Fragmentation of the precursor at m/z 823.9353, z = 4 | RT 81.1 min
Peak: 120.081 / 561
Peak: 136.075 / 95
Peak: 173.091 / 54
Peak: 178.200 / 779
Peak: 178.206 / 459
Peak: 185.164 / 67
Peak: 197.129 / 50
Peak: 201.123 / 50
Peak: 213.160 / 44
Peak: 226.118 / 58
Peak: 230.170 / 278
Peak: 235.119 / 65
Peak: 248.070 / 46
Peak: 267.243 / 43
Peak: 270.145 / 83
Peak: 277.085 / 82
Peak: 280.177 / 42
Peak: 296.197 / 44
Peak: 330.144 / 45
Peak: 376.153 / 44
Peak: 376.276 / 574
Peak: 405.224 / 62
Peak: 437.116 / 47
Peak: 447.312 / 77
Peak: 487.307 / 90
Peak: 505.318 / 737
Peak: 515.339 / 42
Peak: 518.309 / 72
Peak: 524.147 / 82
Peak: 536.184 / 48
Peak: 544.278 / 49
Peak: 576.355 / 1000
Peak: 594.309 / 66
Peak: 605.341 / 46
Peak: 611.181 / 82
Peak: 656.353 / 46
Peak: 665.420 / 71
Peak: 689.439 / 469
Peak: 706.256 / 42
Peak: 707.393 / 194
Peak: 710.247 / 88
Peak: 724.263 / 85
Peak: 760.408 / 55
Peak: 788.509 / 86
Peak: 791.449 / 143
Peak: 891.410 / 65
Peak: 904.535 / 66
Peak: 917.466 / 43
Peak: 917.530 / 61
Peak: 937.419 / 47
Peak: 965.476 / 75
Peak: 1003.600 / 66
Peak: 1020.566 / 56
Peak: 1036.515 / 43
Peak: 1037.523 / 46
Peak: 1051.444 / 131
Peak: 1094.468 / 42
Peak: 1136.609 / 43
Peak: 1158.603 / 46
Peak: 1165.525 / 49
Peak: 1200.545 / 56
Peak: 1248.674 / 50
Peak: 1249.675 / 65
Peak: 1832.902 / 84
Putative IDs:
1. ISSC[Carbamidomethyl]M[Oxidation]EVLDLFLNQPHAVLSSFVLAEK[TMT6plex] 90%
Formula: C145[13C]4H239N34[15N]O44S2; Calculated monoisotopic mass: 3291.7086 Da; Error: +1.1 ppm; Intensity explained: 58%; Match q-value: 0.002; Source protein: Fatty acid synthase (Fasn, P19096); Protein positions: 2081-2107; Organism: Mus musculus; Measured neutral mass: 3291.712 Da; Residues the ladder does not order: I1-S2, S3-E6, V7-D9, L10-F22
Matched peaks:
120.081	imm F
185.164	internal-VL-CO
201.123	b(2)
213.160	internal-VL
226.118	internal-QP
230.170	cleaved tag
235.119	internal-PH
248.070	internal-SC[Carbamidomethyl]
270.145	b(3)-H2O
277.085	internal-M[Oxidation]E
376.153	internal-M[Oxidation]EV
376.276	y(1)
405.224	internal-PHAV
437.116	internal-C[Carbamidomethyl]M[Oxidation]E
487.307	y(2)-H2O
505.318	y(2)
518.309	internal-PHAVL
524.147	internal-SC[Carbamidomethyl]M[Oxidation]E
536.184	internal-C[Carbamidomethyl]M[Oxidation]EV
576.355	y(3)
605.341	internal-PHAVLS
689.439	y(4)
706.256	b(6)-H2O
724.263	b(6)
788.509	y(5)
1051.444	b(9)

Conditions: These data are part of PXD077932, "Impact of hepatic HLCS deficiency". Taxonomy: Mus musculus. The sample: run type: fraction series; material: liver; genotype: Hlcs floxed; time: 24 h fasted; tmt mix: eGFP-injected control and iCre-injected Hlcs liver knockout; fraction: 11. Protease: trypsin. How were the spectra acquired? On Orbitrap Fusion Lumos, using HCD.